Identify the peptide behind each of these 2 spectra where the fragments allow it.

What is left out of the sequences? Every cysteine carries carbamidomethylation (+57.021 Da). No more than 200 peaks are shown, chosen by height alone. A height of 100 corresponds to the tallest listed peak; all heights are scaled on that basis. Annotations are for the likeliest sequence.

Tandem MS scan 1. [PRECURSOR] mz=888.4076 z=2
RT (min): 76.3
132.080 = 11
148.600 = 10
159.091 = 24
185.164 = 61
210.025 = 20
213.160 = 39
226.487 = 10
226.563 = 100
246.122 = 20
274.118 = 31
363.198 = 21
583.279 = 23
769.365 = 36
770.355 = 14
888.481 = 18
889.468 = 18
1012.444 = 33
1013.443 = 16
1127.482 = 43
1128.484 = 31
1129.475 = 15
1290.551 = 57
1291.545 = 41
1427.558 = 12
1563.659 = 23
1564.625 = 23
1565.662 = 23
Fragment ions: y3 = 363.20, y5 = 583.28, y6 = 769.37, y8 = 1012.44, y9 = 1127.48, y10 = 1290.55, y12 = 1563.66, b2 = 213.16, a2 = 185.16, internal SW-28 = 246.12, internal SW = 274.12, imm. W = 159.09, y8 iso1 = 1013.44, y9 iso1 = 1128.48, y10 iso1 = 1291.55
Best match: LVSWYDNEWGYSSR[Methyl]
Probability: 0.85
Next best: none found
Error: +3.1 ppm | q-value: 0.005 | Neutral mass: 1774.801 Da

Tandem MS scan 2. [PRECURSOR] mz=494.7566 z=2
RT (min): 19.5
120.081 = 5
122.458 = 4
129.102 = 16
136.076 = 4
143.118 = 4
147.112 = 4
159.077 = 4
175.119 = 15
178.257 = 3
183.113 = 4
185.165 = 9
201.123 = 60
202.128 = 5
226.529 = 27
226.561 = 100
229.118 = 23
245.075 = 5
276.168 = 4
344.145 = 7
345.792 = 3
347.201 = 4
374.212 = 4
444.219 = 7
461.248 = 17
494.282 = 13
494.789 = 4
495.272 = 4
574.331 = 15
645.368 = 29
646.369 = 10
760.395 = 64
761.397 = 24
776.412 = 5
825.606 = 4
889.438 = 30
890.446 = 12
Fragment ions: nothing assigned
Best match: no confident match
Neutral mass: 987.499 Da

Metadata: The proteins were cleaved with trypsin. Setup: Orbitrap Exploris 480, HCD.